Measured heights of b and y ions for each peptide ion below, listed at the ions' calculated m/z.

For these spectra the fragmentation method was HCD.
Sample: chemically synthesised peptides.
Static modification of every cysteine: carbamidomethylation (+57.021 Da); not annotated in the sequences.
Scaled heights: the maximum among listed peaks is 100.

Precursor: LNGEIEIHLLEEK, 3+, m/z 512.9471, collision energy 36
147.113; 66 y1 | 228.134; 52 b2 | 276.155; 93 y2 |
285.156; 12 b3 | 384.716; 61 y6++ | 405.198; 32 y3 |
414.198; 10 b4 | 441.258; 30 y7++ | 505.779; 19 y8++ |
518.282; 83 y4 | 562.322; 34 y9++ | 626.843; 3 y10++ |
631.366; 77 y5 | 655.354; 12 y11++ | 656.325; 2 b6 |
695.864; 1 b12++ | 712.375; 2 y12++ | 768.425; 100 y6 |
881.509; 51 y7 | 906.468; 6 b8 | 1010.552; 54 y8 |
1123.636; 23 y9 | 1252.678; 2 y10 | 1309.700; 2 y11

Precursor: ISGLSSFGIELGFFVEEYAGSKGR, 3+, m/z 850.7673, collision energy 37
175.119; 62 y1 | 201.123; 80 b2 | 232.140; 19 y2 |
258.145; 81 b3 | 360.235; 16 y3 | 504.289; 50 y5 |
575.326; 64 y6 | 723.854; 15 y13++ | 738.389; 76 y7 |
749.383; 14 b8 | 780.396; 10 y14++ | 867.432; 63 y8 |
991.509; 13 b10 | 996.474; 93 y9 | 1095.543; 68 y10 |
1242.611; 77 y11 | 1389.680; 27 y12 | 1446.701; 100 y13 |
1559.785; 33 y14 | 1688.828; 31 y15

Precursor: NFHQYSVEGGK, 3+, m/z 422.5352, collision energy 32
131.081; 1 y3++ | 147.113; 32 y1 | 204.134; 35 y2 |
245.137; 4 y5++ | 261.156; 100 y3 | 345.653; 1 b5++ |
370.185; 1 y7++ | 389.169; 1 b6++ | 390.198; 86 y4 |
399.178; 19 b3 | 489.267; 41 y5 | 502.743; 9 y9++ |
527.236; 16 b4 | 576.299; 27 y6 | 690.299; 6 b5 |
739.362; 12 y7 | 777.331; 4 b6 | 867.421; 5 y8

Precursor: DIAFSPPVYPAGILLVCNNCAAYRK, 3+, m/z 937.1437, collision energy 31
147.113; 3 y1 | 229.118; 60 b2 | 300.155; 70 b3 |
303.214; 4 y2 | 441.716; 1 y7++ | 447.224; 12 b4 |
466.277; 3 y3 | 534.256; 8 b5 | 537.314; 4 y4 |
578.753; 6 y9++ | 608.352; 4 y5 | 628.287; 3 y10++ |
684.829; 2 y11++ | 741.371; 3 y12++ | 768.382; 4 y6 |
826.424; 3 y14++ | 861.943; 1 y15++ | 882.425; 6 y7 |
910.469; 33 y16++ | 992.001; 16 y17++ | 996.468; 6 y8 |
1041.535; 3 y18++ | 1090.061; 18 y19++ | 1138.588; 100 y20++ |
1156.499; 22 y9 | 1182.104; 11 y21++ | 1255.567; 13 y10 |
1368.651; 11 y11 | 1481.735; 9 y12 | 1594.819; 2 y13 |
1651.841; 3 y14 | 1722.878; 2 y15 | 1819.931; 23 y16 |
1982.994; 2 y17

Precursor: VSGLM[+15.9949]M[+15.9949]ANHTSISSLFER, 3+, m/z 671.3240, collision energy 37
175.119; 52 y1 | 187.108; 29 b2 | 226.119; 51 y3++ |
244.129; 19 b3 | 304.162; 10 y2 | 326.177; 4 y5++ |
357.213; 4 b4 | 451.230; 30 y3 | 504.249; 5 b5 |
564.314; 13 y4 | 588.804; 17 y10++ | 645.826; 9 y11++ |
651.346; 34 y5 | 681.344; 10 y12++ | 738.378; 100 y6 |
754.862; 21 y13++ | 828.379; 8 y14++ | 851.462; 37 y7 |
913.432; 4 y16++ | 938.494; 88 y8 | 956.948; 5 y17++ |
1039.542; 64 y9 | 1176.601; 28 y10 | 1290.644; 20 y11 |
1361.681; 11 y12

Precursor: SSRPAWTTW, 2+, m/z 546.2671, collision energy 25
175.071; 1 b2 | 205.097; 85 y1 | 306.145; 52 y2 |
331.172; 14 b3 | 343.174; 2 b6++ | 393.698; 4 b7++ |
407.193; 7 y3 | 428.225; 1 b4 | 444.222; 5 b8++ |
499.262; 9 b5 | 593.272; 1 y4 | 685.342; 43 b6 |
761.362; 5 y6 | 786.389; 53 b7 | 887.437; 100 b8 |
917.463; 1 y7

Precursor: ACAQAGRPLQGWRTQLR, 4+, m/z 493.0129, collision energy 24
175.119; 1 y1 | 232.075; 10 b2 | 303.112; 2 b3 |
431.171; 1 b4 | 489.948; 5 y12+++ | 502.208; 1 b5 |
513.627; 8 y13+++ | 522.789; 1 y8++ | 556.313; 19 y14+++ |
579.992; 100 y15+++ | 627.857; 2 y10++ | 633.336; 19 y16+++

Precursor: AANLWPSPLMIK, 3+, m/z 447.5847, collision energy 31
143.081; 100 b2 | 147.113; 39 y1 | 257.124; 31 b3 |
260.197; 27 y2 | 370.208; 9 b4 | 391.237; 44 y3 |
393.233; 8 y7++ | 504.321; 15 y4 | 601.374; 49 y5 |
688.406; 17 y6 | 785.459; 46 y7 | 971.538; 15 y8

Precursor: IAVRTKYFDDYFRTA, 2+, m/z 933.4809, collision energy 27
440.298; 7 b4 | 657.336; 100 y5 | 669.441; 4 b6 |
772.362; 71 y6 | 838.433; 35 b13++ | 888.957; 16 b14++ |
1034.458; 6 y8 | 1094.599; 61 b9 | 1197.521; 6 y9 |
1209.626; 71 b10 | 1426.664; 8 y11

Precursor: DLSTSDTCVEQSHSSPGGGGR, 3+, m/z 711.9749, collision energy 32
229.118; 100 b2 | 289.162; 6 y3 | 316.150; 23 b3 |
403.205; 13 y5 | 449.710; 9 y10++ | 500.258; 99 y6 |
513.739; 7 y11++ | 578.260; 20 y12++ | 587.290; 45 y7 |
627.795; 21 y13++ | 674.322; 77 y8 | 707.810; 52 y14++ |
758.334; 62 y15++ | 811.381; 46 y9 | 815.847; 35 y16++ |
859.363; 85 y17++ | 898.413; 59 y10 | 909.887; 25 y18++ |
953.403; 63 y19++ | 1026.471; 42 y11 | 1155.514; 56 y12 |
1254.582; 15 y13